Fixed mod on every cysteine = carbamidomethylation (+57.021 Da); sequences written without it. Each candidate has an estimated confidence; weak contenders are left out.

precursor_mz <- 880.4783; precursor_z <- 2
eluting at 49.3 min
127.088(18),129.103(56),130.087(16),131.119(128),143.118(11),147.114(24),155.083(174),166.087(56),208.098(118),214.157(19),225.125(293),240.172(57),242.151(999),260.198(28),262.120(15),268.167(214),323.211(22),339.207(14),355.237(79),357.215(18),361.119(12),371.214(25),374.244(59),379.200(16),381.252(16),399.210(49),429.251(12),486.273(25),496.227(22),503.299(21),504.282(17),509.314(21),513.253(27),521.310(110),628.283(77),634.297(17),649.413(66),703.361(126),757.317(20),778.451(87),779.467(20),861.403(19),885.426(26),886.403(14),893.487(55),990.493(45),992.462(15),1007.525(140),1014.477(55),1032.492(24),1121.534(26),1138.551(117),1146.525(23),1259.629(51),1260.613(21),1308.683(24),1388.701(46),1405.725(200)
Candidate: IQIPGIMNDEKFNLK [99%]
Modified residues: none | Precursor mass error: +4.7 ppm | Explained intensity: 81% | From protein: Hepatitis A virus cellular receptor 2 (HAVCR2, Q8TDQ0) | Location: 112-126 | Species: Homo sapiens | Order not shown by the fragments: I1-Q2
What each peak is:
m/z 147.11: y1
m/z 260.20: y2
m/z 374.24: y3
m/z 521.31: y4
m/z 649.41: y5
m/z 778.45: y6
m/z 893.49: y7
m/z 1007.53: y8
m/z 1138.55: y9
m/z 1308.68: y11
m/z 1405.73: y12
m/z 703.36: y12 2+
m/z 242.15: b2
m/z 355.24: b3
m/z 509.31: b5
m/z 129.10: y1-H2O
m/z 130.09: y1-NH3
m/z 357.22: y3-NH3
m/z 503.30: y4-H2O
m/z 504.28: y4-NH3
m/z 990.49: y8-NH3
m/z 1121.53: y9-NH3
m/z 1388.70: y12-NH3
m/z 225.13: b2-NH3
m/z 214.16: a2
m/z 127.09: int PG-CO
m/z 155.08: int PG
m/z 262.12: int FN
m/z 268.17: int IPG
m/z 339.21: int QIP
m/z 361.12: int MND
m/z 381.25: int IPGI
m/z 399.21: int PGIM
m/z 513.25: int PGIMN
m/z 628.28: int PGIMND

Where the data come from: This sample is of Homo sapiens origin. enzyme=trypsin. The fragmentation method was HCD.